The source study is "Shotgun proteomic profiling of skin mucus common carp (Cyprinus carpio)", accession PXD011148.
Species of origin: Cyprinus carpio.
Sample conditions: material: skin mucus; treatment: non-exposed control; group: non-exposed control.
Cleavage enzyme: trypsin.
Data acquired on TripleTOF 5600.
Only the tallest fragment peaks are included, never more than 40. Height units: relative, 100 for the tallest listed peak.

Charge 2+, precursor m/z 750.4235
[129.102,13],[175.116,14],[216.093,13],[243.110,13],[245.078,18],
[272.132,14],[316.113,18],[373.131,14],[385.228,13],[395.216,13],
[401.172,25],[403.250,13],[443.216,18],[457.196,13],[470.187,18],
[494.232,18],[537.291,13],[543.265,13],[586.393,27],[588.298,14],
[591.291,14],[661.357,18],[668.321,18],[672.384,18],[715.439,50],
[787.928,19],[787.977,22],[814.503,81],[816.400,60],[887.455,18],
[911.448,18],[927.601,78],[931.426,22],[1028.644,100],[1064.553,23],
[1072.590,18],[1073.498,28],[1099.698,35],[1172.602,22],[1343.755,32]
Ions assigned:
y1	175.116
y5	586.393
y6	715.439
y7	814.503
y8	927.601
y9	1028.644
y10	1099.698
y12	1343.755
y12++	672.384
b4	401.172
b7-H2O	668.321
a2	129.102
int(DE)	245.078
int(DEA)	316.113
Leading candidate: GVDEATIVEVIAKR
Confidence in the match: 0.75
Alternative assignments: GVDEATIVEVLAKR (confidence 0.25)
Measured neutral mass: 1498.832 Da